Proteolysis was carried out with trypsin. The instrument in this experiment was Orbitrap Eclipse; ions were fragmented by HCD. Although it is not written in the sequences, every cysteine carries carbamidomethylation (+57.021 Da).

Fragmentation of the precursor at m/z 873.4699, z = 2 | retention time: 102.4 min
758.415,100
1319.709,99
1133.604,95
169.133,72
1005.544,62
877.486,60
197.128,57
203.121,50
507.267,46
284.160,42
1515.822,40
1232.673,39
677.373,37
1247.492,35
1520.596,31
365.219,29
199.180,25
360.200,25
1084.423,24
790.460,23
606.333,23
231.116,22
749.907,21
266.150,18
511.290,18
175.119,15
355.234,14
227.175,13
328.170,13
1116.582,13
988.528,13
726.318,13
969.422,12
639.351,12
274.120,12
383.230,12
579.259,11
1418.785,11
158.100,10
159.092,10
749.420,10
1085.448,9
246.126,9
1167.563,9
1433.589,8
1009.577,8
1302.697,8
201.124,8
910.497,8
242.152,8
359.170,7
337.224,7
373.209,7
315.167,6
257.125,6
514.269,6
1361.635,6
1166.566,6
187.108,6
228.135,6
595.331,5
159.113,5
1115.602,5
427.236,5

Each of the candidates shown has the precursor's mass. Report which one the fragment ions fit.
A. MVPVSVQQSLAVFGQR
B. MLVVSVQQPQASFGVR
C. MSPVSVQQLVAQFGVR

MVPVSVQQSLAVFGQR, candidate A. The b and y ion matches total 18 for A, 1 for B and 3 for C.

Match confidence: very high
What each peak is:
159.113 int(VS-CO)
169.133 int(VP-CO)
175.119 y1
187.108 int(VS)
197.128 int(VP)
201.124 int(SL)
203.121 a2
228.135 int(VQ)
231.116 b2
257.125 int(QQ)
266.150 int(PVS-H2O)
284.160 int(PVS)
315.167 int(SVQ)
328.170 b3
360.200 y3
383.230 int(VPVS)
427.236 b4
507.267 y4
511.290 int(PVSVQ)
514.269 b5
595.331 b6-H2O
606.333 y5
677.373 y6
749.420 y14-H2O²⁺
749.907 y14-NH3²⁺
758.415 y14²⁺
790.460 y7
877.486 y8
988.528 y9-NH3
1005.544 y9
1115.602 y10-H2O
1116.582 y10-NH3
1133.604 y10
1232.673 y11
1302.697 y12-NH3
1319.709 y12
1418.785 y13
1515.822 y14